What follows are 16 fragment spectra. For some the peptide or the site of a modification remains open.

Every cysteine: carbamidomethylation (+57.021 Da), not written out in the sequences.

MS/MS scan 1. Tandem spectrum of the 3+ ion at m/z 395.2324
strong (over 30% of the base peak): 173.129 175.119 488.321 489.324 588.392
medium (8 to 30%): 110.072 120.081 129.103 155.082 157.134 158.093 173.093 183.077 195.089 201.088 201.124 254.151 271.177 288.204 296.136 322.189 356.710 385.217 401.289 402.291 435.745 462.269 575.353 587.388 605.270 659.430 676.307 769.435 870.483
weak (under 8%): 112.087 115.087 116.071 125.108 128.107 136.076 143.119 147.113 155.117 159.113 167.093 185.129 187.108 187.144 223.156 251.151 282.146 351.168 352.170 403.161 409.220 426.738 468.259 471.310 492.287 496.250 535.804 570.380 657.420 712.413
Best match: LSLTGHISTVR
Match confidence: confident, 99%
Next best: n/a
From protein: Pleiotropic regulator 1 (PLRG1, O43660)
Residues the ladder does not order: S8-V10
Marked peaks:
  175.119 y1
  462.269 y4
  575.353 y5
  712.413 y6
  356.710 y6++
  769.435 y7
  385.217 y7++
  870.483 y8
  435.745 y8++
  492.287 y9++
  535.804 y10++
  201.124 b2
  158.093 y1-NH3
  426.738 y8-H2O++
  173.129 a2
  296.136 TGH internal
  409.220 LTGH internal
  110.072 immonium H
  112.087 immonium R-NH3

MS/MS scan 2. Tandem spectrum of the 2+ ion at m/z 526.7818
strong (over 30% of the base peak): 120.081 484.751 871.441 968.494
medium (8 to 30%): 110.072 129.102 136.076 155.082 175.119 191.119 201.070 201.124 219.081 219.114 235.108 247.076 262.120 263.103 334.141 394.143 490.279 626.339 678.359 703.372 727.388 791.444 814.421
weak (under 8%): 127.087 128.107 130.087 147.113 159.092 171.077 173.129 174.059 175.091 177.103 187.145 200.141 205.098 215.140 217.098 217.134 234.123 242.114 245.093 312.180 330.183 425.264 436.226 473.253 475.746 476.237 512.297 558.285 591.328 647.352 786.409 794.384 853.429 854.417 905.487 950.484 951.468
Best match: FNISTPAFR
Match confidence: confident, 99%
Next best: n/a
From protein: Laminin subunit alpha-3 (LAMA3, Q16787)
Residues the ladder does not order: P6-F8
Marked peaks:
  175.119 y1
  490.279 y4
  591.328 y5
  678.359 y6
  791.444 y7
  905.487 y8
  262.120 b2
  473.253 y4-NH3
  245.093 b2-NH3
  234.123 a2
  120.081 immonium F

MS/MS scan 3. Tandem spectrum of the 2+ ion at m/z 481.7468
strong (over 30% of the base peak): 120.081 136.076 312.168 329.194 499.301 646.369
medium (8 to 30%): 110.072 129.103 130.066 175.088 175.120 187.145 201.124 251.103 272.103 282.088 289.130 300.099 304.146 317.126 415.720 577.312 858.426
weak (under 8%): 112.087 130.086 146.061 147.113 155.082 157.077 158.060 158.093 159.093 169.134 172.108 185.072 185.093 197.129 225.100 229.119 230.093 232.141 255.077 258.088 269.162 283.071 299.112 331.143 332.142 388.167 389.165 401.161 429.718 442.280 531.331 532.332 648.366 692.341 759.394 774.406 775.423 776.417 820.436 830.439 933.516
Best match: NAMRISDR
Match confidence: tentative, 45%
Next best: anything else (tentative, 55%)
Marked peaks:
  175.120 y1
  646.369 y5
  317.126 b3
  759.394 y6-H2O
  830.439 y7-H2O
  415.720 y7-H2O++
  299.112 b3-H2O
  300.099 b3-NH3
  158.093 a2
  289.130 a3
  112.087 immonium R-NH3

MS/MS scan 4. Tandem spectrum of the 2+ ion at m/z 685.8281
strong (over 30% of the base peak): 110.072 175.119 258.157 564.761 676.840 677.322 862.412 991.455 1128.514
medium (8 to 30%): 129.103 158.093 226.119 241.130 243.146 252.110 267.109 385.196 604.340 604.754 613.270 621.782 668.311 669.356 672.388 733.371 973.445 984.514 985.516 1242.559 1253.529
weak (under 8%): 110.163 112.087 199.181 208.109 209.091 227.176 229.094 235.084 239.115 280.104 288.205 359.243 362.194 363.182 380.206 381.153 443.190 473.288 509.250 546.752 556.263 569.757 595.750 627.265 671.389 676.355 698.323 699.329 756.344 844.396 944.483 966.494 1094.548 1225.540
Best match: KNHEEEMNALR
Match confidence: confident, 99%
Next best: n/a
Residues the ladder does not order: E6-M7
Marked peaks:
  175.119 y1
  288.205 y2
  359.243 y3
  473.288 y4
  733.371 y6
  862.412 y7
  991.455 y8
  1128.514 y9
  564.761 y9++
  1242.559 y10
  621.782 y10++
  243.146 b2
  380.206 b3
  509.250 b4
  158.093 y1-NH3
  844.396 y7-H2O
  973.445 y8-H2O
  1225.540 y10-NH3
  613.270 y10-NH3++
  226.119 b2-NH3
  362.194 b3-H2O
  363.182 b3-NH3
  677.322 prec-NH3++
  239.115 HE-CO internal
  252.110 NH internal
  267.109 HE internal
  381.153 NHE internal
  110.072 immonium H
  112.087 immonium R-NH3

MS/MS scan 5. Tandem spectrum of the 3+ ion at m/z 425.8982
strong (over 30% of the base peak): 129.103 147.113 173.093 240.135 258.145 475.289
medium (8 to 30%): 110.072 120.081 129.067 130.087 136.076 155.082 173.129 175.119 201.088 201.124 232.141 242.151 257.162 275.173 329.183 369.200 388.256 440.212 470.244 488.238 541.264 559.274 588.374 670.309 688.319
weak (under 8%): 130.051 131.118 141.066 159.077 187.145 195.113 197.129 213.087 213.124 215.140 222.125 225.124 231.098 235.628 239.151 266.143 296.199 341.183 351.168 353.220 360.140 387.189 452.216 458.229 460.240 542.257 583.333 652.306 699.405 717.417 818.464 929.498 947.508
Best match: AEKETELSLQK
Match confidence: confident, 99%
Next best: n/a
From protein: Tripartite motif-containing protein 29 (TRIM29, Q14134)
Residues the ladder does not order: A1-E2
Marked peaks:
  147.113 y1
  275.173 y2
  388.256 y3
  475.289 y4
  588.374 y5
  717.417 y6
  818.464 y7
  947.508 y8
  201.088 b2
  329.183 b3
  458.229 b4
  559.274 b5
  688.319 b6
  129.103 y1-H2O
  130.087 y1-NH3
  257.162 y2-H2O
  258.145 y2-NH3
  699.405 y6-H2O
  929.498 y8-H2O
  440.212 b4-H2O
  541.264 b5-H2O
  670.309 b6-H2O
  173.093 a2
  173.129 LS-CO internal
  201.124 LS internal
  213.087 ET-H2O internal
  231.098 ET internal
  242.151 LQ internal
  360.140 ETE internal
  387.189 EKE internal
  488.238 EKET internal

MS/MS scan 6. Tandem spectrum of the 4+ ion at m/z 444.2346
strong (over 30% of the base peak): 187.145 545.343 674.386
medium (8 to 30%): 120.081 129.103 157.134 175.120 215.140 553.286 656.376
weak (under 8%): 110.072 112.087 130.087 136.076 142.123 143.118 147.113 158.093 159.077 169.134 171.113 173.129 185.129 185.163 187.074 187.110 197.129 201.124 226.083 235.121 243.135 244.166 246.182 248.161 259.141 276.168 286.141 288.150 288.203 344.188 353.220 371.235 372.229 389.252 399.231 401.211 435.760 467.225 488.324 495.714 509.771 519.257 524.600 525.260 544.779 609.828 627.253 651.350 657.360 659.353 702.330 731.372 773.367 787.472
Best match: AIQNEISSLKDERDR
Match confidence: fairly confident, 90%
Next best: n/a
From protein: Isoform 8 of Plectin (PLEC, Q15149-8)
Residues the ladder does not order: A1-I2, N4-E5, S8-D11, E12-D14
Marked peaks:
  175.120 y1
  288.150 y4++
  509.771 y8++
  553.286 y9++
  609.828 y10++
  731.372 y12++
  185.129 b2
  158.093 y1-NH3
  544.779 y9-NH3++
  651.350 b6-H2O
  157.134 a2
  112.087 immonium R-NH3

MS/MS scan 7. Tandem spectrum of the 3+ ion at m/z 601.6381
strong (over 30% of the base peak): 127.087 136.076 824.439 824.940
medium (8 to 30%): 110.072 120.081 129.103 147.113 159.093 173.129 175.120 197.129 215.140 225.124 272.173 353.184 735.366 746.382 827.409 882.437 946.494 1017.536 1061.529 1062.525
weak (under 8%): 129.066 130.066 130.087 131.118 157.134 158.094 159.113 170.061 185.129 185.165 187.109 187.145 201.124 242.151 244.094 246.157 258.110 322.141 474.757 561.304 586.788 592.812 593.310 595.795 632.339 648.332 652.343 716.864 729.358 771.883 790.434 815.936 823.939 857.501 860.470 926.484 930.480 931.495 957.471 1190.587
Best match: ELQELQDSLNAEREK isolated at M+1
Match confidence: fairly confident, 90%
Next best: n/a
Residues the ladder does not order: E1-Q6, S8-L9, E12-E14
Marked peaks:
  147.113 y1
  561.304 y4
  632.339 y5
  746.382 y6
  946.494 y8
  1061.529 y9
  129.103 y1-H2O
  130.087 y1-NH3
  729.358 y6-NH3
  586.788 y10-NH3++
  771.883 y13-NH3++
  225.124 b2-H2O
  353.184 b3-H2O
  215.140 a2
  1062.525 y9 13C

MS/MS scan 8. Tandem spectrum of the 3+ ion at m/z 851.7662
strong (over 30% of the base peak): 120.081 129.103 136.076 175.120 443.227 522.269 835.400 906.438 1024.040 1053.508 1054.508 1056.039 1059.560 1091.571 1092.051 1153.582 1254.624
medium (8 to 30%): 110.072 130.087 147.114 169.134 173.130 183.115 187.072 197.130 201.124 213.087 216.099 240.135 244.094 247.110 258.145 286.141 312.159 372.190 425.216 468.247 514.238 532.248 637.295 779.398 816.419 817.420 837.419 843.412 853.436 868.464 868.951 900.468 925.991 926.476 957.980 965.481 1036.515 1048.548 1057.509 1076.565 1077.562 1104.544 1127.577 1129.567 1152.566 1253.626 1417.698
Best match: NEKAPVDFGYVGIDSILEQM[Oxidation]RR
Match confidence: fairly confident, 90%
Next best: n/a
From protein: Septin-9 (SEPTIN9, Q9UHD8)
Residues the ladder does not order: N1-E2, P5-V6, F8-I16, L17-R21
Marked peaks:
  175.120 y1
  900.468 y15++
  957.980 y16++
  1056.039 y18++
  1091.571 y19++
  244.094 b2
  372.190 b3
  443.227 b4
  853.436 b16++
  868.464 y15-CH4SO++
  1024.040 y18-CH4SO++
  1059.560 y19-CH4SO++
  425.216 b4-H2O
  522.269 b5-H2O
  965.481 b18-H2O++
  216.099 a2
  286.141 GID internal
  312.159 PVD internal
  120.081 immonium F
  136.076 immonium Y

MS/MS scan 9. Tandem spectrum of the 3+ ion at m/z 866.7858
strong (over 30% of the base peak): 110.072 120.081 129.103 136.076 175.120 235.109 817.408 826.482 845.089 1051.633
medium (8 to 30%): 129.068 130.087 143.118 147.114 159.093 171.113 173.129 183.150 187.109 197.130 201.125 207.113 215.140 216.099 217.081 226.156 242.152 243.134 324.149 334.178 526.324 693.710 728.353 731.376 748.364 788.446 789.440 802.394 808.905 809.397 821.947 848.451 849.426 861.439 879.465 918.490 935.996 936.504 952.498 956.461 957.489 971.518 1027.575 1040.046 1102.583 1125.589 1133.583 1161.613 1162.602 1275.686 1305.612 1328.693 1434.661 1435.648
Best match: SFVWHALDYADELPKPEQLAIR
Match confidence: confident, 99%
Next best: n/a
From protein: E3 SUMO-protein ligase RanBP2 (RANBP2, P49792)
Residues the ladder does not order: S1-F2, Y9-D11, E12-L13, P14-K15, P16-I21
Marked peaks:
  175.120 y1
  826.482 y7
  1051.633 y9
  526.324 y9++
  821.947 y14++
  879.465 y15++
  935.996 y16++
  971.518 y17++
  1040.046 y18++
  235.109 b2
  334.178 b3
  728.353 b6
  956.461 b8
  1305.612 b11
  207.113 a2
  215.140 EL-CO internal
  226.156 PK internal
  242.152 QL internal
  243.134 EL internal
  324.149 WH internal
  110.072 immonium H
  120.081 immonium F
  136.076 immonium Y
  159.093 immonium W
  936.504 y16++ 13C

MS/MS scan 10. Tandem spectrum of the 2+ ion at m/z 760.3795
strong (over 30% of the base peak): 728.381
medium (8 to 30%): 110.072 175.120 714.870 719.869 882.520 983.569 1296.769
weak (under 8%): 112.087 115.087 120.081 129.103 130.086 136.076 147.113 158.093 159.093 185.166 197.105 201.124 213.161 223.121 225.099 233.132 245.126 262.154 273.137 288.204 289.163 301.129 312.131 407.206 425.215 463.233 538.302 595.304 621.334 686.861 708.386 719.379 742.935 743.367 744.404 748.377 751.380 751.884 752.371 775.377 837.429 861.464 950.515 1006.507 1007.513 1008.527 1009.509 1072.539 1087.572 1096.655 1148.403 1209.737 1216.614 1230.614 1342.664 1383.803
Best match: M[Oxidation]REHLELFWSR
Match confidence: confident, 99%
Next best: n/a
From protein: Clathrin heavy chain 1 (CLTC, Q00610)
Residues the ladder does not order: none
Marked peaks:
  175.120 y1
  262.154 y2
  595.304 y4
  708.386 y5
  837.429 y6
  950.515 y7
  1087.572 y8
  1216.614 y9
  686.861 y10++
  463.233 b7++
  1072.539 b8
  158.093 y1-NH3
  245.126 y2-NH3
  748.377 b6-CH4SO
  861.464 b7-CH4SO
  1008.527 b8-CH4SO
  728.381 prec-CH4SO++
  751.380 prec-H2O++
  110.072 immonium H
  112.087 immonium R-NH3
  120.081 immonium F
  159.093 immonium W
  751.884 prec-H2O++ 13C

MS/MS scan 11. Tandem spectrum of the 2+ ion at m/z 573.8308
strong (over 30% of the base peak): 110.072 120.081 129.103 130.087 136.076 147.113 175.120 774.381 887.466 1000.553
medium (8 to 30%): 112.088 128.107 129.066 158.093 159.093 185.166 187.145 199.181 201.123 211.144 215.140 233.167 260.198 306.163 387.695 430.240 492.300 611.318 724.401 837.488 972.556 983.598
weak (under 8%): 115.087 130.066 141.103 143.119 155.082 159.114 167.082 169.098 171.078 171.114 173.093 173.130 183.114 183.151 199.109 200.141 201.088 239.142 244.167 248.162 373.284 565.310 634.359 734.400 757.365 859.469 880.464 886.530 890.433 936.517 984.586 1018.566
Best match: YPIREDLLK
Match confidence: confident, 99%
Next best: n/a
From protein: Deoxyribose-phosphate aldolase (DERA, Q9Y315)
Residues the ladder does not order: I3-D6
Marked peaks:
  147.113 y1
  260.198 y2
  373.284 y3
  886.530 y7
  983.598 y8
  492.300 y8++
  774.381 b6
  387.695 b6++
  887.466 b7
  1000.553 b8
  129.103 y1-H2O
  130.087 y1-NH3
  859.469 a7
  972.556 a8
  183.151 PI-CO internal
  211.144 PI internal
  611.318 PIRED internal
  724.401 PIREDL internal
  112.088 immonium R-NH3
  136.076 immonium Y

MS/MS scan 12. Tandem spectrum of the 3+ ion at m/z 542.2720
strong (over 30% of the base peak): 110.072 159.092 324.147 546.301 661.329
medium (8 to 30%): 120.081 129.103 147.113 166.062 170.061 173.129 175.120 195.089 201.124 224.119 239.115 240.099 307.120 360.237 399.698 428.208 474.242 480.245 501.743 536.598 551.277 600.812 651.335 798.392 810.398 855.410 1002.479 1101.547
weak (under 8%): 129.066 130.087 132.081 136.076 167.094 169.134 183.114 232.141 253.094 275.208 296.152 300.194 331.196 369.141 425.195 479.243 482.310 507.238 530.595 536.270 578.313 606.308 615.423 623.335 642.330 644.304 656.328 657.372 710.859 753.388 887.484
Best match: WHTVVFGHDGEKGR
Match confidence: confident, 99%
Next best: n/a
From protein: Laminin subunit alpha-3 (LAMA3, Q16787)
Residues the ladder does not order: G10-E11
Marked peaks:
  175.120 y1
  232.141 y2
  360.237 y3
  546.301 y5
  661.329 y6
  798.392 y7
  399.698 y7++
  855.410 y8
  428.208 y8++
  1002.479 y9
  501.743 y9++
  1101.547 y10
  551.277 y10++
  600.812 y11++
  651.335 y12++
  480.245 y13+++
  324.147 b2
  425.195 b3
  623.335 b5
  644.304 y6-NH3
  642.330 y12-H2O++
  710.859 y13-H2O++
  296.152 a2
  536.270 prec-H2O+++
  536.598 prec-NH3+++
  167.094 GH-CO internal
  173.129 TV-CO internal
  183.114 TV-H2O internal
  195.089 GH internal
  201.124 TV internal
  239.115 HT internal
  253.094 HD internal
  300.194 TVV internal
  110.072 immonium H
  120.081 immonium F
  159.092 immonium W

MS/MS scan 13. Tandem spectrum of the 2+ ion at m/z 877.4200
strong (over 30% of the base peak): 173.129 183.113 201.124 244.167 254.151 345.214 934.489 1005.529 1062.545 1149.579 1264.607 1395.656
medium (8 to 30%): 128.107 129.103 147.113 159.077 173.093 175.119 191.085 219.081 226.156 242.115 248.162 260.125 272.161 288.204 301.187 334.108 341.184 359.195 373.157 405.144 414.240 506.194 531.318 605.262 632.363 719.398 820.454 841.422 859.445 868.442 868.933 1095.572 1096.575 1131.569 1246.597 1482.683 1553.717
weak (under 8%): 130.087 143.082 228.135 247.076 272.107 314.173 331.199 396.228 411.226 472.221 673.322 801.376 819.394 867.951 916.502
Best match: VTASMDSGAGGTSTSVTPK
Match confidence: confident, 99%
Next best: n/a
From protein: Laminin subunit alpha-3 (LAMA3, Q16787)
Residues the ladder does not order: V1-T2, G10-T12, S15-V16
Marked peaks:
  147.113 y1
  244.167 y2
  345.214 y3
  531.318 y5
  632.363 y6
  719.398 y7
  934.489 y10
  1005.529 y11
  1062.545 y12
  1149.579 y13
  1264.607 y14
  1395.656 y15
  1482.683 y16
  1553.717 y17
  201.124 b2
  272.161 b3
  359.195 b4
  605.262 b6
  129.103 y1-H2O
  130.087 y1-NH3
  226.156 y2-H2O
  1131.569 y13-H2O
  1246.597 y14-H2O
  183.113 b2-H2O
  254.151 b3-H2O
  341.184 b4-H2O
  472.221 b5-H2O
  173.129 a2
  331.199 a4
  159.077 AS internal
  173.093 TA internal
  191.085 SM-CO internal
  219.081 SM internal
  242.115 TAS-H2O internal
  247.076 MD internal
  260.125 TAS internal
  334.108 SMD internal
  405.144 ASMD internal

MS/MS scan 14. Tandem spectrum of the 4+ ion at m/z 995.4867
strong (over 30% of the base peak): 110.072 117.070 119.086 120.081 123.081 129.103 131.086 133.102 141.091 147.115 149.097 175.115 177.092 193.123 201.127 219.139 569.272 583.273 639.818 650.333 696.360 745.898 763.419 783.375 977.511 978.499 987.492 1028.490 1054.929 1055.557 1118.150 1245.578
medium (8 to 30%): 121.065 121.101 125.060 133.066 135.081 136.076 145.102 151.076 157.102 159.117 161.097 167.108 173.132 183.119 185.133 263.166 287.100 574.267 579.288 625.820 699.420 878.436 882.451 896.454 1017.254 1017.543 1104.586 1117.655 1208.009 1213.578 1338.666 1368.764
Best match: DIGWRPDSTHLLVFSTESAFHYEADGANVLAGIM[Oxidation]SR
Match confidence: fairly confident, 90%
Next best: n/a
From protein: Integrin beta-4 (ITGB4, P16144)
Residues the ladder does not order: D1-T9, F14-D25, G26-V29, G32-S35
Marked peaks:
  175.115 y1
  579.288 y5
  650.333 y6
  763.419 y7
  1104.586 y11
  1028.490 b9
  583.273 b10++
  639.818 b11++
  696.360 b12++
  745.898 b13++
  699.420 y7-CH4SO
  783.375 y15-NH3++
  574.267 b10-H2O++
  201.127 a2
  110.072 immonium H
  120.081 immonium F
  136.076 immonium Y

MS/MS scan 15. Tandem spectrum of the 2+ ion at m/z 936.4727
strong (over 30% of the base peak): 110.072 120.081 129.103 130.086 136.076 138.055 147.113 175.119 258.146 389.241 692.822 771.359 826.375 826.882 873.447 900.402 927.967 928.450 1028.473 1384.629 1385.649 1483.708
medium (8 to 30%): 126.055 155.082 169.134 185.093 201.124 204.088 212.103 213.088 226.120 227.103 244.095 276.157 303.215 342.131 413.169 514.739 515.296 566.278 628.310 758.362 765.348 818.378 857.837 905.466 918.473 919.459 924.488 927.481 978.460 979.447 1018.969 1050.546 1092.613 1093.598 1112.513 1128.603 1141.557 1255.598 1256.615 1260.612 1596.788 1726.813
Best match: NREEEIEQLNEVIEK
Match confidence: confident, 98%
Next best: n/a
From protein: A-kinase anchor protein 9 (AKAP9, Q99996)
Residues the ladder does not order: N1-I6
Marked peaks:
  147.113 y1
  276.157 y2
  389.241 y3
  771.359 b6
  900.402 b7
  1028.473 b8
  514.739 b8++
  1141.557 b9
  1255.598 b10
  628.310 b10++
  1384.629 b11
  692.822 b11++
  1483.708 b12
  1596.788 b13
  129.103 y1-H2O
  130.086 y1-NH3
  258.146 y2-H2O
  927.481 prec-H2O++
  927.967 prec-NH3++

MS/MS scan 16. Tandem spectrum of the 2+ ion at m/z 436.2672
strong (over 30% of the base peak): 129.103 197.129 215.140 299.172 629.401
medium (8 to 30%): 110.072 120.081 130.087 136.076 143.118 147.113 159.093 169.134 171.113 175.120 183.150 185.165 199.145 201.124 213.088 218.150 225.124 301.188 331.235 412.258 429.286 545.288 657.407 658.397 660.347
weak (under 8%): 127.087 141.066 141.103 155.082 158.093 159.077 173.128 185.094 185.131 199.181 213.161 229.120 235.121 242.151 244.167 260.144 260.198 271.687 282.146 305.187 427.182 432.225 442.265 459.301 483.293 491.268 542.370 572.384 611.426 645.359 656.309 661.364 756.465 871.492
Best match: ELKASVPK
Match confidence: leaning, 80%
Next best: anything else (doubtful, 20%)
Marked peaks:
  147.113 y1
  244.167 y2
  629.401 y6
  442.265 b4
  129.103 y1-H2O
  130.087 y1-NH3
  412.258 y4-H2O
  483.293 y5-H2O
  242.151 y5-H2O++
  225.124 b2-H2O
  215.140 a2

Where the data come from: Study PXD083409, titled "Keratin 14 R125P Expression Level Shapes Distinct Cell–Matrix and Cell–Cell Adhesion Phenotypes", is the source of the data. The sample was prepared from Homo sapiens. The study asks how the expression level of the dominant keratin 14 R125P mutation, which causes epidermolysis bullosa simplex, reshapes the adhesome and matrisome. Integrin adhesion complexes were isolated from isogenic human keratinocyte lines expressing defined ratios of wild-type and mutant K14 and quantified by label-free spectral-count proteomics. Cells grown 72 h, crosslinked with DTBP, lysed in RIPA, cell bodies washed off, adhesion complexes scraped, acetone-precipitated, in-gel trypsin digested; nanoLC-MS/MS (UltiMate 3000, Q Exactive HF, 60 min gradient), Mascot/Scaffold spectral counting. Sample conditions: material: integrin adhesion complexes from keratinocytes; time: 72 h culture; extract: DTBP-crosslinked integrin adhesion complex isolation, in-gel trypsin digestion. Cleaved with trypsin. Spectra were acquired on Q Exactive HF.